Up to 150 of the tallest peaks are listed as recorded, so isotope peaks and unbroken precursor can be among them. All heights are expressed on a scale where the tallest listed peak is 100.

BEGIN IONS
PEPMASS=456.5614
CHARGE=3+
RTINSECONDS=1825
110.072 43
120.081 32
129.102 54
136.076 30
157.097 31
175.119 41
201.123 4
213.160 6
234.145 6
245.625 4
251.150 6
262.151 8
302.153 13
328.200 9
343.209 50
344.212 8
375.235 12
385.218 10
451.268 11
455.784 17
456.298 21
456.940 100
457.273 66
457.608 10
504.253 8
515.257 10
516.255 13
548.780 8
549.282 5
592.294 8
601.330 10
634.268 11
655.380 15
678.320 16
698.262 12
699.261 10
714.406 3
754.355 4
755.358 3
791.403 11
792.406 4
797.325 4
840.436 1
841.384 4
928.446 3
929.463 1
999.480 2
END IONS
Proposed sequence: SPSPAHLYGDPAR
Chance of being right: 0.99
Modified residues: none; Calculated mass: 1366.6630 Da; Precursor mass error: -0.4 ppm; Intensity explained: 36%; Bonds covered: 7 of 12; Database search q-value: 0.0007; Protein match: Transcription factor 3 (Tcf7l1, A1A549); Precursor neutral mass: 1366.662 Da; Order not shown by the fragments: S1-P2, P4-H6, G9-D10, P11-A12
Assignments:
mz,ion
343.209,y3
110.072,imm H
175.119,y1
157.097,a2
136.076,imm Y
678.320,y6
791.403,y7
515.257,y5
548.780,y10 2+
592.294,y11 2+
344.212,y3 M+1
251.150,HL internal
549.282,y10 2+ M+1
792.406,y7 M+1

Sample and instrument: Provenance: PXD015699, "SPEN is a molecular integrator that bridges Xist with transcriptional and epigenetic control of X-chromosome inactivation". Organism: Mus musculus. Recorded for this sample: material: nuclear extract; extract: GFP-trap immunoprecipitate. The protease here was trypsin. Run on Q Exactive HF-X, fragmented with HCD.